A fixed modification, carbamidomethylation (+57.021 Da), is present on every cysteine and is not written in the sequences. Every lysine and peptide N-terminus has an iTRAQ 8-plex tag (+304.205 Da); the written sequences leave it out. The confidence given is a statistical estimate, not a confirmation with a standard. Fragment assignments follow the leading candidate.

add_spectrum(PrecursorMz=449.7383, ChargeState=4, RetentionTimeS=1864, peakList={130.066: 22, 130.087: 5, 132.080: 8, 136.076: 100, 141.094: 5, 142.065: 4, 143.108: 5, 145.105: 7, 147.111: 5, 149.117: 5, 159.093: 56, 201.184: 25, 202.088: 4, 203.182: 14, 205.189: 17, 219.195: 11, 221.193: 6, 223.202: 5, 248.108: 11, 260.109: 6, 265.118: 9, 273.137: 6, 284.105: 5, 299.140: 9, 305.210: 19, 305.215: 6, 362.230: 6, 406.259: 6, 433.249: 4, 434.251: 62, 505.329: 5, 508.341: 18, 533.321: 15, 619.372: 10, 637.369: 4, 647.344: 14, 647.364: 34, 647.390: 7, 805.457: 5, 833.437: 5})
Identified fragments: 508.341 -> y(2), 637.369 -> y(3), 434.251 -> b(1), 533.321 -> b(2), 647.364 -> b(3), 833.437 -> b(4), 406.259 -> a(1), 505.329 -> a(2), 619.372 -> a(3), 136.076 -> immonium Y, 159.093 -> immonium W, 305.210 -> whole tag
Leading candidate: EVNWYYEGK - high
PTMs: only the fixed ones
Theoretical neutral mass: 1794.9402 Da
Mass error: -9.0 ppm
Matched intensity: 59%
Backbone bonds with an ion: 6 of 8
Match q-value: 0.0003
Source protein: Titin (TTN, A0ABI8A553)
Protein positions: 4622-4630
Protein's organism: Felis catus
Measured neutral mass: 1794.924 Da

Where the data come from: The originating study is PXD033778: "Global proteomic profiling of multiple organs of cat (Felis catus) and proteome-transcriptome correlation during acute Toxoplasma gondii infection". Source species: Felis catus. Sample conditions: time: 7 days post-infection. The peptides result from digestion with trypsin. Which instrument? TripleTOF 5600.